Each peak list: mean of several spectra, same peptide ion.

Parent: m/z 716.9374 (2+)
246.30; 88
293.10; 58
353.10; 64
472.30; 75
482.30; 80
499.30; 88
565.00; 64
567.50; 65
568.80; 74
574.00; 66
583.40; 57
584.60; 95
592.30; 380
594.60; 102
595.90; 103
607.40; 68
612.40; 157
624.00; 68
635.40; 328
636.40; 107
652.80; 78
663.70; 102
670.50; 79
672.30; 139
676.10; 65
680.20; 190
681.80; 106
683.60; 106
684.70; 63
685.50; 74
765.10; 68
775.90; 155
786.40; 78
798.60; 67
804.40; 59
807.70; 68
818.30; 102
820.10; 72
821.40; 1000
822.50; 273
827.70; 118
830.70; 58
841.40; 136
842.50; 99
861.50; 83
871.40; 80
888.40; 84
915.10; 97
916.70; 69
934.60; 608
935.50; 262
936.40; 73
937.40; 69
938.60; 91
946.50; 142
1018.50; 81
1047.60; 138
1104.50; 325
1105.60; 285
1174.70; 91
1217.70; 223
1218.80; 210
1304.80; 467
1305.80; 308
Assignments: 246.30 = y2; 472.30 = y4; 482.30 = b5-NH3; 499.30 = b5; 612.40 = b6; 635.40 = y5; 636.40 = y5 isotope; 652.80 = y11^2+; 798.60 = b7; 804.40 = y6-NH3; 821.40 = y6; 822.50 = y6 isotope; 934.60 = y7; 935.50 = y7 isotope; 1047.60 = y8; 1104.50 = y9; 1105.60 = y9 isotope; 1217.70 = y10; 1218.80 = y10 isotope; 1304.80 = y11; 1305.80 = y11 isotope
Interpretation: KSIGLIWYLLAR - 0.99
PTMs: none
Chemical formula: C70H113N17O15
Cleavages seen: 9 of 11
From protein: Small ribosomal subunit protein uS2A (rps001, Q9Y7L8)
Location: 171-182
Organism: Schizosaccharomyces pombe
Order taken from the database: A11-R12

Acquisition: In terms of species, the sample is from Schizosaccharomyces pombe. Peptide fragmentation: CID. MS2 resolution: low (0.5 m/z tolerance).